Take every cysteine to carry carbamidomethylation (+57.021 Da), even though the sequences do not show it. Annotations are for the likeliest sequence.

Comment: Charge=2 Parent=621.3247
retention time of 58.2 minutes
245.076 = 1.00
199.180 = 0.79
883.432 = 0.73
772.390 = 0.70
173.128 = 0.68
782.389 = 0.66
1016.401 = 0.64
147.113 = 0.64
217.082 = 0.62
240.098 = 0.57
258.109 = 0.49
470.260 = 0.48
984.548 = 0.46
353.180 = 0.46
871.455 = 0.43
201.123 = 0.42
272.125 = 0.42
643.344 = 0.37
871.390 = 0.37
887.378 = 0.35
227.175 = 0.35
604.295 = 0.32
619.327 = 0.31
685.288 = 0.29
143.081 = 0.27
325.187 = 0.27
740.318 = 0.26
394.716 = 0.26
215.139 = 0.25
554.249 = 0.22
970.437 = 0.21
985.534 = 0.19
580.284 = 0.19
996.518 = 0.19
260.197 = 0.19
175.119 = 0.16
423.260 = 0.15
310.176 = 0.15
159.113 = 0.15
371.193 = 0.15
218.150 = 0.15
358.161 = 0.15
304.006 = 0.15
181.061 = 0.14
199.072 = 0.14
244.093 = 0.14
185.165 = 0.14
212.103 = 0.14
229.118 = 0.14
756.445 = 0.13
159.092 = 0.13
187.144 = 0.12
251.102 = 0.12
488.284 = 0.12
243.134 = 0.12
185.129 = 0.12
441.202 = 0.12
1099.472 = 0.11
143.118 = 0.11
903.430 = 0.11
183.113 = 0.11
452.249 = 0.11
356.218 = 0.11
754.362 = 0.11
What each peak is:
| m/z | ion |
|---|---|
| 147.113 | y(1) |
| 240.098 | b(2)-H2O |
| 258.109 | b(2) |
| 260.197 | y(2) |
| 353.180 | b(3)-H2O |
| 371.193 | b(3) |
| 423.260 | y(3) |
| 452.249 | b(4)-H2O |
| 470.260 | b(4) |
| 643.344 | y(5) |
| 772.390 | y(6) |
| 871.455 | y(7) |
| 984.548 | y(8) |
Proposed peptides: {"EQIVEGYYLK": 0.99}
Modifications: none
Monoisotopic mass: 1240.6340 Da
Precursor error: +0.7 ppm
Matched intensity: 28%
Cleavages seen: 7 of 9
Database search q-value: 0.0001
Species: Bos taurus
Order taken from the database: E1-Q2, G6-Y7

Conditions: The sample derives from Bos taurus. Conditions of this sample: material: testes parenchyma. The digesting enzyme was trypsin. Run on Q Exactive, fragmented with HCD.